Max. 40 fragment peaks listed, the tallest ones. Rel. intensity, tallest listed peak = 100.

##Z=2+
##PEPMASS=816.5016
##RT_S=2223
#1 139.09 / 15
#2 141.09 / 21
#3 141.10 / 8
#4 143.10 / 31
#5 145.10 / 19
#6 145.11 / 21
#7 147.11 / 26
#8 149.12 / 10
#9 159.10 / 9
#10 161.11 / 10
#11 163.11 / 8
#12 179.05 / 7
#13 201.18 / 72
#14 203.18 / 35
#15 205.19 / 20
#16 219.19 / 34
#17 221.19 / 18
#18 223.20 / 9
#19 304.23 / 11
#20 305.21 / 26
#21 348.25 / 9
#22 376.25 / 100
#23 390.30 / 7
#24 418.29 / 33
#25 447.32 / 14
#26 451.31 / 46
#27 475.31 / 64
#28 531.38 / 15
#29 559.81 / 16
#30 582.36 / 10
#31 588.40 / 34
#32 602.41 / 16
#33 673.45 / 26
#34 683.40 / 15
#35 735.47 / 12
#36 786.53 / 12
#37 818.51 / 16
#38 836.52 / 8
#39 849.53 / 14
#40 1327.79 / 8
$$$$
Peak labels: b1+ = 376.25, b2+ = 475.31, y1+ = 451.31, b3+ = 588.40, intact tag = 305.21, b5-H2O+ = 818.51, y3+ = 683.40, a2+ = 447.32, b4+ = 735.47, y2+ = 582.36, a1+ = 348.25, b5+ = 836.52
ID: (+304.21)-AVIFTITMK(+304.21)
Confidence: confident, 99%
Calculated mass: 1630.9942 Da
Explained intensity: 40%
Backbone bonds with an ion: 8 of 8
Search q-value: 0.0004
Measured neutral mass: 1630.989 Da
Residues whose order the peaks leave open: none

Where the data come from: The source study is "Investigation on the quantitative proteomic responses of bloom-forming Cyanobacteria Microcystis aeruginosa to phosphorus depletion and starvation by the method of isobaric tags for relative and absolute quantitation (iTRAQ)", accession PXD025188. Biological source: Microcystis aeruginosa. Experimental condition: strain: FACHB-905; material: cells; medium: BG-11 with varied phosphorus; time: 7 days; mixed conditions: phosphorus 5.4 mg/L (2 replicates), 0.054 mg/L (3 replicates), 0 mg/L (3 replicates); fraction: SCX fraction 5. Proteolysis: trypsin. Mass spectrometer Q Exactive HF, fragmentation HCD.